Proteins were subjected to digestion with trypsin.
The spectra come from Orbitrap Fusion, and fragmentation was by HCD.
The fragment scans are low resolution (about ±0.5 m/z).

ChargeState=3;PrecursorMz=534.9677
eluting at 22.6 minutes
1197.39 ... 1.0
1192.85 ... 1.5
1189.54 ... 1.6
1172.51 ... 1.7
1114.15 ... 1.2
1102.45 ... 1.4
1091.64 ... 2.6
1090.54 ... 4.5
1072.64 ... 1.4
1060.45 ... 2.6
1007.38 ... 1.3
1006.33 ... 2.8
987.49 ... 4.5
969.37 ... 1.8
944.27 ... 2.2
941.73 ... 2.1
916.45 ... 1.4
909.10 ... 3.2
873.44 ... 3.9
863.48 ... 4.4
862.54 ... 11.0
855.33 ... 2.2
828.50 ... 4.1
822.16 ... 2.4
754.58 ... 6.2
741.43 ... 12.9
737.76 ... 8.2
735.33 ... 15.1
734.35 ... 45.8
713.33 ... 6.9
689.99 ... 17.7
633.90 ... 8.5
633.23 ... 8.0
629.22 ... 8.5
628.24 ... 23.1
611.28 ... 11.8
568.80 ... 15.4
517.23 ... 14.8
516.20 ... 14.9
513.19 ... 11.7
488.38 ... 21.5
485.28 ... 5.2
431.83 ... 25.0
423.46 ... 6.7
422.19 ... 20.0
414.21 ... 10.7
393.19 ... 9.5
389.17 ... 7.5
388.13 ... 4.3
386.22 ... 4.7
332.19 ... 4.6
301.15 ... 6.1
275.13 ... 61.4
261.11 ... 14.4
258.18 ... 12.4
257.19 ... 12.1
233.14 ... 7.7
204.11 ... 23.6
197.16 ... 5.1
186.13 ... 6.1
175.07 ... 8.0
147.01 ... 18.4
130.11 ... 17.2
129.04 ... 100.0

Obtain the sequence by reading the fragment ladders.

The precursor has m/z 534.9677 and charge 3+, which gives a neutral mass of 1601.881 Da.

y series from the C-terminal end, starting value H2O + H+ (19.018):
y1 147.01: +127.99 = K/Q
y2 275.13: +128.12 = K/Q
y3 388.13: +113.00 = L/I
y? 734.35: +346.22 = unidentified residues
y? 862.54: +128.19 = K/Q
y? 1090.54: +228.00 = perhaps D + L/I, or E + V, or M + P, or N + N (order unknown)
y? 1189.54: +99.00 = V
Remaining mass between the last y ion and MH+: 413.35 = unidentified residues

b fragments, read from the N-terminus, starting with one proton (1.007):
b2 186.13: +185.12 = perhaps A + N, or G + K/Q (order unknown)
b3 301.15: +115.02 = D
b4 414.21: +113.06 = L/I
b5 513.19: +98.98 = V
b6 628.24: +115.05 = D
b7 741.43: +113.19 = L/I

Partial sequence: (185.12 Da)DLVDL(K/Q)(346.22 Da)L(K/Q)(K/Q). Read L as L or I.

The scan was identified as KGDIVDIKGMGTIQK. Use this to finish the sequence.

- KG: calculated 185.116, observed 185.12
- GMGT: calculated 346.131, observed 346.22
Total: 1601.881 Da calculated, 1601.881 Da from the precursor.

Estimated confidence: 0.99
Peak identities: 129.04 (y1-H2O), 147.01 (y1), 186.13 (b2), 257.19 (b5²⁺ or y2-H2O), 258.18 (y2-NH3), 275.13 (y2), 301.15 (b3), 386.22 (a4), 388.13 (y3), 414.21 (b4), 431.83 (y8²⁺), 485.28 (a5), 488.38 (y9²⁺), 513.19 (b5), 611.28 (b6-NH3), 628.24 (b6), 629.22 (b6 M+1), 734.35 (y7), 735.33 (y7 M+1), 737.76 (y14²⁺), 741.43 (b7), 862.54 (y8), 863.48 (y8 M+1), 1090.54 (y10), 1091.64 (y10 M+1), 1189.54 (y11)